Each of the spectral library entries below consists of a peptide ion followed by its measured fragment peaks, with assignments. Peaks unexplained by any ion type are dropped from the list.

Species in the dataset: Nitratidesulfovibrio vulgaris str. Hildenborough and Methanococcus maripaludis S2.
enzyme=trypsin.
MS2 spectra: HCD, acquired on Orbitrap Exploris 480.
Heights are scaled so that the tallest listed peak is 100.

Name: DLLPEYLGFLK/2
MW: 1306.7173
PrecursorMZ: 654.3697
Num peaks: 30
120.081 6 immonium F
129.103 4 y1-H2O+
130.087 2 y1-NH3+
136.076 2 immonium Y
147.113 5 y1+
183.150 2 internal-LP-CO
199.109 5 internal-PE-CO
201.124 48 a2+
211.145 2 internal-LP
227.104 10 internal-PE
229.119 57 b2+
260.199 3 y2+
334.178 2 internal-YLG
342.204 5 b3+
390.167 8 internal-PEY
407.266 2 y3+
464.290 11 y4+
475.262 3 y8-NH3++
481.243 2 internal-YLGF
483.771 52 y8++
503.250 3 internal-LPEY
540.314 4 y9++
560.271 3 internal-PEYLG
577.374 8 y5+
707.342 12 internal-PEYLGF
740.438 19 y6+
851.478 2 y7-H2O+
869.481 13 y7+
966.534 100 y8+
1079.617 7 y9+
How sure: 0.99

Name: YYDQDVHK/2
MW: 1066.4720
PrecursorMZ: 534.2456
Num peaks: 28
110.071 6 immonium H
129.102 10 y1-H2O+
130.086 3 y1-NH3+
136.076 100 immonium Y
147.113 8 y1+
237.135 3 internal-VH
244.093 1 internal-DQ
266.161 7 y2-H2O+
279.098 2 internal-YD
284.172 19 y2+
299.139 52 a2+
327.134 5 b2+
359.121 4 internal-DQD
371.181 1 y6++
383.241 7 y3+
442.161 3 b3+
452.713 8 y7++
458.190 2 internal-DQDV
498.269 7 y4+
522.188 1 internal-YDQD
608.319 3 y5-H2O+
609.302 6 y5-NH3+
626.327 12 y5+
723.344 5 y6-H2O+
724.334 4 y6-NH3+
741.354 56 y6+
886.406 3 y7-H2O+
904.418 30 y7+
How sure: 0.99